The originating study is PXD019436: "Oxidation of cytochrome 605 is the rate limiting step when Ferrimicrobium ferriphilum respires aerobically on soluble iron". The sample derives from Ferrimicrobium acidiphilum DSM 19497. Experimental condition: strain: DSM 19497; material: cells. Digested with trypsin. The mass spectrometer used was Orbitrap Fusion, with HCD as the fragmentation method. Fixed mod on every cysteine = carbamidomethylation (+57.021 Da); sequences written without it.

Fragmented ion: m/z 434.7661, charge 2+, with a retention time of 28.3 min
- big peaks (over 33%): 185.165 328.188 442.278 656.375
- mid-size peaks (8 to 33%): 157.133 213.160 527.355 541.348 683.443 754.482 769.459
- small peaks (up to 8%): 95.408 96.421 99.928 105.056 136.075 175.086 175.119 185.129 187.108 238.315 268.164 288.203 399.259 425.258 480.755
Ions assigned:
  175.119 y1 +R
  442.278 y4 +PLG
  541.348 y5 +V
  656.375 y6 +D
  769.459 y7 +L
  213.160 b2 +VL
  328.188 b3 +D
  185.165 a2
  268.164 internal-PLG
Hits:
#1 VLDVPLGR: 99%
Formula: C39H69N11O11
Calculated monoisotopic mass: 867.5178 Da
Precursor error: -0.2 ppm
Intensity explained: 76%
Cleavages seen: 5 of 7
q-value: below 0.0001
Organism: Ferrimicrobium acidiphilum
Neutral mass: 867.518 Da
Residues the ladder does not order: P5-G7